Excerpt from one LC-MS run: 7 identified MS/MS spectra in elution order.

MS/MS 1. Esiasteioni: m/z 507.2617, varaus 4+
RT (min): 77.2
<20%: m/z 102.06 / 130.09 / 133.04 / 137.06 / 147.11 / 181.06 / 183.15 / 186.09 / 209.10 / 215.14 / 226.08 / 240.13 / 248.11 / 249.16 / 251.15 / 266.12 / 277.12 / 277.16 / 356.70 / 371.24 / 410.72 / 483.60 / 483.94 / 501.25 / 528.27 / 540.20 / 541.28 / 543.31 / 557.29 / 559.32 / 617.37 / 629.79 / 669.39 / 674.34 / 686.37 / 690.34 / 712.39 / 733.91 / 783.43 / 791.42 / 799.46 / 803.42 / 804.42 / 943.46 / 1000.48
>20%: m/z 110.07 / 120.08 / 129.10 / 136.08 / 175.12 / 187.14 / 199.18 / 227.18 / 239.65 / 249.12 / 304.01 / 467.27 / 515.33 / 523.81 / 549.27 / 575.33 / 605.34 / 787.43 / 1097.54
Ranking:
1. QNEADEKYIIINDFRR selected as M+2 - very high
Ions assigned:
175.12: y1
239.65: y3++
410.72: y6++
467.27: y7++
523.81: y8++
605.34: y9++
669.39: y10++
733.91: y11++
791.42: y12++
690.34: y5-NH3
803.42: y6-NH3
226.08: b2-NH3
540.20: b5-H2O
102.06: E immonium
120.08: F immonium
136.08: Y immonium
804.42: y6-NH3 13C

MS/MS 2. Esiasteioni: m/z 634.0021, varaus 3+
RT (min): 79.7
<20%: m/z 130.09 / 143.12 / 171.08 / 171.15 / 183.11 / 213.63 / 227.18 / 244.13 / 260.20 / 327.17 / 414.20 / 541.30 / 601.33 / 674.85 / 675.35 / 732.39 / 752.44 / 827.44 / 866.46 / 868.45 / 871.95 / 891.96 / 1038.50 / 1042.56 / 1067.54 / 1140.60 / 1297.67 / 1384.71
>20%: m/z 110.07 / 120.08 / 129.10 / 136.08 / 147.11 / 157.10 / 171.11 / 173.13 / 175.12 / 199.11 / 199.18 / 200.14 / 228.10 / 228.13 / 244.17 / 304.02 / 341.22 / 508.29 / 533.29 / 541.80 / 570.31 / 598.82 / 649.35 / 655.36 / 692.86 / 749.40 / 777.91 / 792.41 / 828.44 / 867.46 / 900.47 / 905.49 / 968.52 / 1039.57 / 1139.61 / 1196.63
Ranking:
1. VGSTGLSTGPHLHFGLYR selected as M+1 - very high
Ions assigned:
175.12: y1
508.29: y4
655.36: y5
792.41: y6
905.49: y7
1042.56: y8
1139.61: y9
570.31: y9++
1196.63: y10
598.82: y10++
1297.67: y11
649.35: y11++
1384.71: y12
692.86: y12++
749.40: y13++
777.91: y14++
828.44: y15++
871.95: y16++
900.47: y17++
157.10: b2
244.13: b3
891.96: y17-NH3++
327.17: b4-H2O
129.10: a2
143.12: internal-GL-CO
171.11: internal-GL
110.07: H immonium
120.08: F immonium
136.08: Y immonium

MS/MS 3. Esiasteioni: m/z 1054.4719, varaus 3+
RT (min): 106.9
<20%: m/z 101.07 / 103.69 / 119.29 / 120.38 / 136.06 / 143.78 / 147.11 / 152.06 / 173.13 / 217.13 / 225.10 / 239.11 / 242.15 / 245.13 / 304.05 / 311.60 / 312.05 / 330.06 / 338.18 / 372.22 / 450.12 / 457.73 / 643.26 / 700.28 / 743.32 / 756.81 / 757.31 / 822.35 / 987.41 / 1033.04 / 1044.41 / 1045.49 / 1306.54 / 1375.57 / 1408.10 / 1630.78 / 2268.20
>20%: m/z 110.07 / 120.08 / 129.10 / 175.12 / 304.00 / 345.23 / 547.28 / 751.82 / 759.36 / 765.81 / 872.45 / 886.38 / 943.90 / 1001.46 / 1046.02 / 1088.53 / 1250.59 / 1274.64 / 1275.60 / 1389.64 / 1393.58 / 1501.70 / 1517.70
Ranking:
1. FPTHC(cam)GWASFDSHIQDSVSELPDSDGIR selected as M+1 - very high
Ions assigned:
175.12: y1
345.23: y3
547.28: y5
759.36: y7
872.45: y8
1088.53: y10
1274.64: y12
1389.64: y13
1517.70: y14
1630.78: y15
1408.10: y25++
245.13: b2
643.26: b5
700.28: b6
886.38: b7
1306.54: b11
1393.58: b12
765.81: b13++
822.35: b14++
943.90: b16++
987.41: b17++
1250.59: y23-H2O++
1375.57: b12-H2O
756.81: b13-H2O++
217.13: a2
225.10: internal-SH
239.11: internal-TH
242.15: internal-IQ
338.18: internal-SHI
101.07: Q immonium
110.07: H immonium
120.08: F immonium
757.31: b13-H2O++ 13C

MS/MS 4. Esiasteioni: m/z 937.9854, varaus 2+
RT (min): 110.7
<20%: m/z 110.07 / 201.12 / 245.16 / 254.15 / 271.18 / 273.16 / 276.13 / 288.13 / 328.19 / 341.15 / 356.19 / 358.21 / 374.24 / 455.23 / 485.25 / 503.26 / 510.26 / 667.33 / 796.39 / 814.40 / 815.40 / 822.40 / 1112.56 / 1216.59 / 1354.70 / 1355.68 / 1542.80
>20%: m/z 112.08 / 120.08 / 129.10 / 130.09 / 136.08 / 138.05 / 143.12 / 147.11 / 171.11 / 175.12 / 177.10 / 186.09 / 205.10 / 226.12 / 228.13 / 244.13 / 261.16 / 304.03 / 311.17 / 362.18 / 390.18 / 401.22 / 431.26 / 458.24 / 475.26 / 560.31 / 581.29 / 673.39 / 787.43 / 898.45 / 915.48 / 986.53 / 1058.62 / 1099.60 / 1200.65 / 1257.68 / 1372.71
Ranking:
1. GFAGGLN(deam)GTLAQNIEGINK - high
Ions assigned:
147.11: y1
261.16: y2
374.24: y3
431.26: y4
560.31: y5
673.39: y6
787.43: y7
915.48: y8
986.53: y9
1099.60: y10
1200.65: y11
1257.68: y12
1372.71: y13
1542.80: y15
205.10: b2
276.13: b3
390.18: b5
503.26: b6
129.10: y1-H2O
130.09: y1-NH3
244.13: y2-NH3
898.45: y8-NH3
1354.70: y13-H2O
1355.68: y13-NH3
485.25: b6-H2O
177.10: a2
362.18: a5
475.26: a6
143.12: internal-GL-CO
171.11: internal-GL
186.09: internal-AGG
228.13: internal-NI
356.19: internal-QNI
120.08: F immonium

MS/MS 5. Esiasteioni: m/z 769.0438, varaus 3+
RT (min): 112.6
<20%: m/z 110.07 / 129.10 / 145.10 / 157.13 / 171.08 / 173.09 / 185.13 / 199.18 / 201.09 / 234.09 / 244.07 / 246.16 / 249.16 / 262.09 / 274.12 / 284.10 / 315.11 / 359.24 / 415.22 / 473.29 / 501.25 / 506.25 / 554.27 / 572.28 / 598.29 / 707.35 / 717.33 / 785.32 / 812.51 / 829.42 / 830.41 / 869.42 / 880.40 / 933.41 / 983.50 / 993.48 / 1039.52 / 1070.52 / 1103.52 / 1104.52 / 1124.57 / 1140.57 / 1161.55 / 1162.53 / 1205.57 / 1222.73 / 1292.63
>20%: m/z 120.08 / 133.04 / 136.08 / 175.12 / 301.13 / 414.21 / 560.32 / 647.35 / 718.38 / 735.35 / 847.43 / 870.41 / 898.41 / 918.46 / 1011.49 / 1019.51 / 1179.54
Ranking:
1. YHISAYYIIC(cam)TAEASSNLAR selected as M+2 - very high
Ions assigned:
175.12: y1
246.16: y2
359.24: y3
560.32: y5
647.35: y6
718.38: y7
847.43: y8
918.46: y9
1019.51: y10
1179.54: y11
1292.63: y12
1070.52: y19++
301.13: b2
414.21: b3
501.25: b4
572.28: b5
735.35: b6
898.41: b7
1011.49: b8
506.25: b8++
1124.57: b9
829.42: y8-H2O
830.41: y8-NH3
554.27: b5-H2O
717.33: b6-H2O
880.40: b7-H2O
993.48: b8-H2O
707.35: a6
870.41: a7
983.50: a8
145.10: internal-TA-CO
157.13: internal-LA-CO
173.09: internal-TA
185.13: internal-LA
201.09: internal-AE
234.09: internal-C(cam)T-CO
244.07: internal-C(cam)T-H2O
262.09: internal-C(cam)T
274.12: internal-IC(cam)
110.07: H immonium
133.04: C(cam) immonium
136.08: Y immonium

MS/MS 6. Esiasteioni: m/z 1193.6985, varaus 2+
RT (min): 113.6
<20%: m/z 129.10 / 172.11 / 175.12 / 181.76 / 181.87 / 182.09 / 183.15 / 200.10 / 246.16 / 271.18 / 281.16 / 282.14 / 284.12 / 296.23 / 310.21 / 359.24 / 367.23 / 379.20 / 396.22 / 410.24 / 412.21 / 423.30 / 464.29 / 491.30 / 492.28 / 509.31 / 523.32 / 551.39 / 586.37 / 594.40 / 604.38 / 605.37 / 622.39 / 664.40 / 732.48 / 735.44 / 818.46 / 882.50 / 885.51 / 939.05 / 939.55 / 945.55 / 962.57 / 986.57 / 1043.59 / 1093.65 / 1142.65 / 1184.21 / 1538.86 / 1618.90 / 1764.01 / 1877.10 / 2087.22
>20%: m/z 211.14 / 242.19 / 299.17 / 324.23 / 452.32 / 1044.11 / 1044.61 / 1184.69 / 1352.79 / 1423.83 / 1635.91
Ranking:
1. QAVPLLKPDAPIVGTGIEQVIAR selected as M+1 - very high
Ions assigned:
175.12: y1
246.16: y2
359.24: y3
586.37: y5
885.51: y8
986.57: y9
1043.59: y10
1142.65: y11
1352.79: y13
1423.83: y14
1538.86: y15
1635.91: y16
818.46: y16++
1764.01: y17
882.50: y17++
1877.10: y18
939.05: y18++
2087.22: y20
1044.11: y20++
1093.65: y21++
200.10: b2
299.17: b3
396.22: b4
509.31: b5
622.39: b6
962.57: b9
182.09: b2-H2O
281.16: b3-H2O
282.14: b3-NH3
379.20: b4-NH3
491.30: b5-H2O
492.28: b5-NH3
604.38: b6-H2O
605.37: b6-NH3
732.48: b7-H2O
945.55: b9-NH3
172.11: a2
271.18: a3
1184.69: p-NH3++
183.15: internal-PL-CO
211.14: internal-PL
242.19: internal-LK
284.12: internal-PDA
310.21: internal-VPL
324.23: internal-PLL
367.23: internal-PIVG
423.30: internal-VPLL
452.32: internal-PLLK
664.40: internal-PLLKPD
939.55: y18++ 13C
1044.61: y20++ 13C

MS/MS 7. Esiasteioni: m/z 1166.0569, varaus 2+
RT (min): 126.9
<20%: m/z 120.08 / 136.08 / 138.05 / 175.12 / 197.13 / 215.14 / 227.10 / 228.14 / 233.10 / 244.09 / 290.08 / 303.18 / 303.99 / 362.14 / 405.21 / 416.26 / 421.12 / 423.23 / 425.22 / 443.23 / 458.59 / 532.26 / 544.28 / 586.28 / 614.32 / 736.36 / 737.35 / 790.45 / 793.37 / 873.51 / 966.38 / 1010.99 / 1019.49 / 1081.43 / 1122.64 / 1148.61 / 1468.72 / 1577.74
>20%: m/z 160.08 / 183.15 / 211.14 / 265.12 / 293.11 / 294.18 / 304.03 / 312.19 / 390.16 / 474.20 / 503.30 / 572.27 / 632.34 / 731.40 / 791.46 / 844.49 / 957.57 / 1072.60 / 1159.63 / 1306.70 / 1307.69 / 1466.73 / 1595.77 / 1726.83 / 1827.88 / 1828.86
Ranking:
1. YEPITMEC(cam)FSDLIVESLQR selected as M+1 - very high
Ions assigned:
175.12: y1
303.18: y2
416.26: y3
503.30: y4
632.34: y5
731.40: y6
844.49: y7
957.57: y8
1072.60: y9
1159.63: y10
1306.70: y11
1466.73: y12
1595.77: y13
1726.83: y14
1827.88: y15
293.11: b2
390.16: b3
614.32: y5-H2O
1010.99: y17-NH3++
586.28: b5-H2O
265.12: a2
183.15: internal-PI-CO
197.13: internal-IT-H2O
211.14: internal-PI
215.14: internal-IT
227.10: internal-EP
233.10: internal-TM
290.08: internal-EC(cam)
294.18: internal-PIT-H2O
312.19: internal-PIT
362.14: internal-TME
421.12: internal-MEC(cam)
443.23: internal-PITM
120.08: F immonium
136.08: Y immonium

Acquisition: The sample derives from Helicobacter cinaedi CCUG 18818 = ATCC BAA-847. Sample conditions: strain: ATCC BAA-847. The peptides come from proteins digested with trypsin. What were the spectra measured on? Q Exactive HF.